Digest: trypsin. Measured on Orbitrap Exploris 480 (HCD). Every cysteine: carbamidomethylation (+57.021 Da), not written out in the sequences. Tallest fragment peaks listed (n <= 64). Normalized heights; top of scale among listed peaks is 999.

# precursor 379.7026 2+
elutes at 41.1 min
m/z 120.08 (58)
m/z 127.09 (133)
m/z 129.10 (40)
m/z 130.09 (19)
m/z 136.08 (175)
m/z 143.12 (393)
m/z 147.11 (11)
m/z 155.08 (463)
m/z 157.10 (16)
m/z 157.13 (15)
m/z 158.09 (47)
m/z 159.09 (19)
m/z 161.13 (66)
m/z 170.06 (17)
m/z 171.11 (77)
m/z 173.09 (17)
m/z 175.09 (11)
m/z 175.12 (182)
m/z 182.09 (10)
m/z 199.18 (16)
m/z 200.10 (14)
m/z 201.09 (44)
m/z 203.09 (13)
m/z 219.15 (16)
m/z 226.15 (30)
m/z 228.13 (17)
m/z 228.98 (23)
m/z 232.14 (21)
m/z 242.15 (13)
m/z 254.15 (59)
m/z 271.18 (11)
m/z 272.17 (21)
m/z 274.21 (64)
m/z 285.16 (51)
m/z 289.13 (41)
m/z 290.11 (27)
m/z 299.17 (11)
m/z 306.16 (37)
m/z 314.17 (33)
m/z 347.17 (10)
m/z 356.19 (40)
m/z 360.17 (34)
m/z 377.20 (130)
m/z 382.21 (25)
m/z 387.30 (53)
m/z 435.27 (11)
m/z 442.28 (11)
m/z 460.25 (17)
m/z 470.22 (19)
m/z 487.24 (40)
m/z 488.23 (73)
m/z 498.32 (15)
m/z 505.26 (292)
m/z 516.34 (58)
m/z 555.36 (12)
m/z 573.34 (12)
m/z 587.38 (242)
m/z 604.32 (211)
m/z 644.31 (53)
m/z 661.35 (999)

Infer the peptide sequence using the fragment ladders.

The precursor at m/z 379.7026, charge 2+, has a neutral mass of 757.391 Da.

Stepping through the y ions from the C-terminus, beginning from water plus a proton (19.018):
y1 175.12: +156.10 = R
y2 306.16: +131.04 = M
y3 377.20: +71.04 = A
y4 505.26: +128.06 = Q
y5 604.32: +99.06 = V
y6 661.35: +57.03 = G
From the last y ion up to MH+: 97.05 = P

b series read N-terminus first; origin at a proton (1.007):
b2 155.08: +154.07 = a gap that fits G + P (order open)
b3 254.15: +99.07 = V
b4 382.21: +128.06 = Q
Subtract the last b ion from the whole peptide (MH+, less water): 358.18 = a stretch that the mass alone does not identify

PGVQAMR, calculated mass 757.390 Da, is the peptide that was matched.

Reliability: almost certain, 99%
Fragment assignments:
  175.12 y1
  306.16 y2
  377.20 y3
  505.26 y4
  604.32 y5
  661.35 y6
  155.08 b2
  254.15 b3
  382.21 b4
  158.09 y1-NH3
  289.13 y2-NH3
  360.17 y3-NH3
  487.24 y4-H2O
  488.23 y4-NH3
  644.31 y6-NH3
  127.09 a2
  226.15 a3
  129.10 int GV-CO
  157.10 int GV
  175.09 int AM-CO
  200.10 int QA
  203.09 int AM
  228.13 int VQ
  285.16 int GVQ
  299.17 int VQA
  356.19 int GVQA